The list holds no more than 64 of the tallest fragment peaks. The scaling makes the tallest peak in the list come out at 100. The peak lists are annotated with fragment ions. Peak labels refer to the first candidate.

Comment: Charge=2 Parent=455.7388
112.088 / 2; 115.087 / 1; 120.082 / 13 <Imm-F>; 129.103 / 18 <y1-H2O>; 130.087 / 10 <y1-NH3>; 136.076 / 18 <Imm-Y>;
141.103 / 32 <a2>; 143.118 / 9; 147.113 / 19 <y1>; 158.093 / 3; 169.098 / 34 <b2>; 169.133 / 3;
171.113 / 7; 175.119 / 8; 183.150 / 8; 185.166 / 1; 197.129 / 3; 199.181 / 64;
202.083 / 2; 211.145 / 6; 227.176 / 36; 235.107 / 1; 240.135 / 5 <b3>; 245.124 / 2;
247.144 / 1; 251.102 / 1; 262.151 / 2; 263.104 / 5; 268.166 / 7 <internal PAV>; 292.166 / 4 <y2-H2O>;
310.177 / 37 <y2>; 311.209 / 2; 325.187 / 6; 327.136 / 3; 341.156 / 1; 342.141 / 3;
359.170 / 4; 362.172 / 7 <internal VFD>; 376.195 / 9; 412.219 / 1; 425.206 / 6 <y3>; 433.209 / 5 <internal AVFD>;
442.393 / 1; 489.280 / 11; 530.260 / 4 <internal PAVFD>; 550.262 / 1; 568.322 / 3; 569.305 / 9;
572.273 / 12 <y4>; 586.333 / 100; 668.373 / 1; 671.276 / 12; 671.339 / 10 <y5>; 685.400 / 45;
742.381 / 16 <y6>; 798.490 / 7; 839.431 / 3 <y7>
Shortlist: {"APAVFDYK": 0.99}
Chemical formula: C44H63N9O12 | Calculated monoisotopic mass: 909.4596 Da | Precursor mass error: +3.8 ppm | Share of listed intensity explained: 40% | Order taken from the database: none

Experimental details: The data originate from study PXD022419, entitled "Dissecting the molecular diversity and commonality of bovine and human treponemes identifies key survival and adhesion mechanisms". Sample details: material: cell pellet. The digest was prepared with trypsin. The instrument was Q Exactive.